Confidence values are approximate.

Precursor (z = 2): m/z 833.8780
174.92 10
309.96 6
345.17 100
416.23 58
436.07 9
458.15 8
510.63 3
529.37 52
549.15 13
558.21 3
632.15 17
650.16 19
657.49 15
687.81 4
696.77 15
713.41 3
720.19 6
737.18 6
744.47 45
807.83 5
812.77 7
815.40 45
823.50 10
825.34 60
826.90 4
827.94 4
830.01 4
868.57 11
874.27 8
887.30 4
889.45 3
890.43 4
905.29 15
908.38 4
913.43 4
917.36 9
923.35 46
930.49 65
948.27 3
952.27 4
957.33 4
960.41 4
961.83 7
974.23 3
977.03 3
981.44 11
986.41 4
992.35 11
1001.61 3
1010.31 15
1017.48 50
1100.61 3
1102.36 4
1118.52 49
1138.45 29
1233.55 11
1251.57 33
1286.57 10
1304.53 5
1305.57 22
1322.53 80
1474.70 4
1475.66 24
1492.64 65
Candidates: {"C[+57.0215]DC[+57.0215]LTSDASQLAGIR": "99%"}
Modifications: carbamidomethylation on C1 and carbamidomethylation on C3 | Monoisotopic mass: 1665.7451 Da | Precursor error: -2.2 ppm | Explained intensity: 86% | Bond coverage: 12 of 14 | Observed mass: 1665.741 Da
Labelled peaks: y1 = 174.92, y3 = 345.17, y4 = 416.23, y5 = 529.37, y6 = 657.49, y7 = 744.47, y8 = 815.40, y9 = 930.49, y10 = 1017.48, y11 = 1118.52, y13++ = 696.77, b3 = 436.07, b4 = 549.15, b5 = 650.16, b6 = 737.18, b8 = 923.35, b9 = 1010.31, b10 = 1138.45, b11 = 1251.57, b12 = 1322.53, b14 = 1492.64, y9-NH3 = 913.43, y11-H2O = 1100.61, b5-H2O = 632.15, b6-NH3 = 720.19, b8-H2O = 905.29, b9-H2O = 992.35, b11-H2O = 1233.55, b12-H2O = 1304.53, b12-NH3 = 1305.57, b14-H2O = 1474.70, b14-NH3 = 1475.66, prec-H2O++ = 825.34

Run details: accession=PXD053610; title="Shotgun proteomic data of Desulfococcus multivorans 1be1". organism=Desulfococcus multivorans DSM 2059. Conditions of this sample: strain: 1be1 (DSM 2059); material: cells; extract: whole-cell lysate, tryptic digest (soluble proteins, shotgun). The peptides come from proteins digested with trypsin. Run on Bruker Daltonics amaZon series. Fragment m/z values are accurate only to about 0.5.